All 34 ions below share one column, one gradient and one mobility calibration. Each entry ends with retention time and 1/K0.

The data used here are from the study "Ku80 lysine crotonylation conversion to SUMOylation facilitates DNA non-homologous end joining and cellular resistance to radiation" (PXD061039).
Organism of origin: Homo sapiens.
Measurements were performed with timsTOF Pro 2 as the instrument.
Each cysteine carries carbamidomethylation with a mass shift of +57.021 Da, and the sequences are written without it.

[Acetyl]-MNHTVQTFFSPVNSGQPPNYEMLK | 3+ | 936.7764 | 72.1 min | 1.039
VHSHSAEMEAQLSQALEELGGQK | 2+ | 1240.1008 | 53.7 min | 1.301
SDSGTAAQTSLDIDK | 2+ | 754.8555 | 17.5 min | 1.025
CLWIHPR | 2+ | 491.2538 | 15.6 min | 0.850
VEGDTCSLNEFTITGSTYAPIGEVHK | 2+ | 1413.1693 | 55.7 min | 1.355
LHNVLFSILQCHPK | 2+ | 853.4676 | 47.0 min | 1.162
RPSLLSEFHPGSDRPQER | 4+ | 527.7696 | 19.0 min | 0.813
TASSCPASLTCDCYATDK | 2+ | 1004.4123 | 19.6 min | 1.163
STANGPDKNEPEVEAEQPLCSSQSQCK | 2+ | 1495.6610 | 17.5 min | 1.326
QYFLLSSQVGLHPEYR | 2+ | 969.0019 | 50.8 min | 1.229
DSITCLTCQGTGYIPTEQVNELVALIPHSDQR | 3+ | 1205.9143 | 81.4 min | 1.094
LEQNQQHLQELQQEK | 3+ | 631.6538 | 9.5 min | 0.854
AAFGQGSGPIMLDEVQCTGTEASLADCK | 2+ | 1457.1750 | 59.5 min | 1.353
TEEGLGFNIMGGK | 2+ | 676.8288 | 46.6 min | 0.966
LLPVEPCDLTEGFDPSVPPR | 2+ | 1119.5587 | 72.4 min | 1.234
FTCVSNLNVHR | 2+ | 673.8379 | 15.1 min | 0.999
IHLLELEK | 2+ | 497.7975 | 27.3 min | 0.873
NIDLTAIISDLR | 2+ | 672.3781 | 80.8 min | 1.006
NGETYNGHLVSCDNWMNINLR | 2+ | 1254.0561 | 52.4 min | 1.283
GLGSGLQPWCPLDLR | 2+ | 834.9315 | 66.9 min | 1.078
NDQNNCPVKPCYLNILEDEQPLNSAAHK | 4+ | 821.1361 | 52.0 min | 0.976
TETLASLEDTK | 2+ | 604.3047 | 22.9 min | 0.929
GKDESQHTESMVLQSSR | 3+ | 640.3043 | 7.5 min | 0.849
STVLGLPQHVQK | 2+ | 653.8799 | 18.0 min | 0.997
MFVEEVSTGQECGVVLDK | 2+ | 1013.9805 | 50.5 min | 1.190
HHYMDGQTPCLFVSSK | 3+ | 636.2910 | 25.3 min | 0.836
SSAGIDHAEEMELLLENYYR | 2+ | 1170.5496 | 66.0 min | 1.269
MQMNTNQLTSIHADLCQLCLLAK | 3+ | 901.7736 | 72.2 min | 1.007
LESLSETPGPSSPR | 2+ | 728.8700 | 18.1 min | 1.016
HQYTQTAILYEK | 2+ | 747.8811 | 15.9 min | 1.041
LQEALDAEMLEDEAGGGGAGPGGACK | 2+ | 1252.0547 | 48.7 min | 1.292
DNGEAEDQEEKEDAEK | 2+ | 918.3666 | 4.0 min | 1.134
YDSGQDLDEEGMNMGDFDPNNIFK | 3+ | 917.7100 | 75.5 min | 0.971
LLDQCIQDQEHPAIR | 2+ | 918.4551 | 25.4 min | 1.137